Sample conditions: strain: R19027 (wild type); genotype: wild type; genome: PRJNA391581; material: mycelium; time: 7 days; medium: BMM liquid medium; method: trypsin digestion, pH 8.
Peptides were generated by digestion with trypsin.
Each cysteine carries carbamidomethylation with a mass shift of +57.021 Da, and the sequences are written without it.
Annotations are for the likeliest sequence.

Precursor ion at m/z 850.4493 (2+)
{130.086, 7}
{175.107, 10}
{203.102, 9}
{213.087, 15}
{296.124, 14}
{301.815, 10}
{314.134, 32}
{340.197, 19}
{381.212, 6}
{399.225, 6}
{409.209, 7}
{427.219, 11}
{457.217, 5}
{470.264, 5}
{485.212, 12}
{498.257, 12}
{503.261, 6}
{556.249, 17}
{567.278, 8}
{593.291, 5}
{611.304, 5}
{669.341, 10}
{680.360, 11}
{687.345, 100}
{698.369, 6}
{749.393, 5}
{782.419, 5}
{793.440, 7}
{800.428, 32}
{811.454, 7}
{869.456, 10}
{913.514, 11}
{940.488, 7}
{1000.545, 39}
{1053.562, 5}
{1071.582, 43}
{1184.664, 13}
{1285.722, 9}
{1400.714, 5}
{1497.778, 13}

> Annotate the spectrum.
[(175.107, "a2"), (203.102, "b2"), (213.087, "int. PD"), (296.124, "int. TPD-H2O"), (314.134, "int. TPD"), (340.197, "y3"), (427.219, "int. PDTL"), (485.212, "int. PSYH"), (498.257, "int. PDTLA"), (503.261, "y4"), (556.249, "int. PSYHA"), (611.304, "b6-H2O"), (669.341, "y6-H2O"), (687.345, "y6"), (782.419, "y7-H2O"), (800.428, "y7"), (913.514, "y8"), (1000.545, "y9"), (1053.562, "y10-H2O"), (1071.582, "y10"), (1184.664, "y11"), (1285.722, "y12")]

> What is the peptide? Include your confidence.
TTPDTLASLLPSYHAL (prob. 99%)

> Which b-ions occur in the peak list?
b2.